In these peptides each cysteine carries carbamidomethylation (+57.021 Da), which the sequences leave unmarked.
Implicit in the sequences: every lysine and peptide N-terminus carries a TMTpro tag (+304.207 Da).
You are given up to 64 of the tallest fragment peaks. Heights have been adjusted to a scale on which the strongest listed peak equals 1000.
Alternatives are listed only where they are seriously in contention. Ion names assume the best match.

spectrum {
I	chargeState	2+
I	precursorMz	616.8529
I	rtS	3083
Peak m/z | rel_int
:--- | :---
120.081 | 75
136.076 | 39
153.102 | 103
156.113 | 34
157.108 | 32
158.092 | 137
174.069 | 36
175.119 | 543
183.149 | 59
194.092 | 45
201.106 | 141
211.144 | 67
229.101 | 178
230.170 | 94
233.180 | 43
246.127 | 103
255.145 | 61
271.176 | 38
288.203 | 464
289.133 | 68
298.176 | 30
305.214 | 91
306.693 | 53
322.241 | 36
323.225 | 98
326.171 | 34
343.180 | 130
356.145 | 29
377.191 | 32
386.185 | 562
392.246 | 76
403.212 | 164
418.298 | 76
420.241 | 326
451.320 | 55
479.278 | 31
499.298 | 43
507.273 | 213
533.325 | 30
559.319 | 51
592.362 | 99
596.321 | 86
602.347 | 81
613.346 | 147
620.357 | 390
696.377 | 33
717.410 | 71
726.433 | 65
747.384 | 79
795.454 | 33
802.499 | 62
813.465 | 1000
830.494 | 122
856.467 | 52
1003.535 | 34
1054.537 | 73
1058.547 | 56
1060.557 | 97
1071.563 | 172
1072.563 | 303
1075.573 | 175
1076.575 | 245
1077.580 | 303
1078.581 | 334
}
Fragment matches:
175.119: y1+ +R
403.212: y3+ +PM
613.346: y5+ +PL
726.433: y6+ +L
813.465: y7+ +S
420.241: b1+ +D
507.273: b2+ +S
620.357: b3+ +L
717.410: b4+ +P
830.494: b5+ +L
157.108: y1-H2O+
158.092: y1-NH3+
289.133: y2-NH3+
386.185: y3-NH3+
596.321: y5-NH3+
795.454: y7-H2O+
602.347: b3-H2O+
392.246: a1+
479.278: a2+
592.362: a3+
802.499: a5+
183.149: int. LP-CO
201.106: int. PM-CO
211.144: int. LP
229.101: int. PM
298.176: int. SLP
305.214: intact tag
Putative peptide: DSLPLPMR
Reliability: very strong
Alternative assignments: none in contention
Molecular formula: C48[13C]7H94N12[15N]2O15S | Monoisotopic mass: 1231.6919 Da | Intensity explained: 56% | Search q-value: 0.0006 | Observed mass: 1231.691 Da | Stretches of unproven order: P6-M7

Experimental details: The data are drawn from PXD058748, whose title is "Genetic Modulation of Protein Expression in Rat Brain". Derived from Rattus norvegicus. Conditions of this sample: material: whole brain. The digestion used trypsin. MS2 spectra: HCD, acquired on Orbitrap Fusion.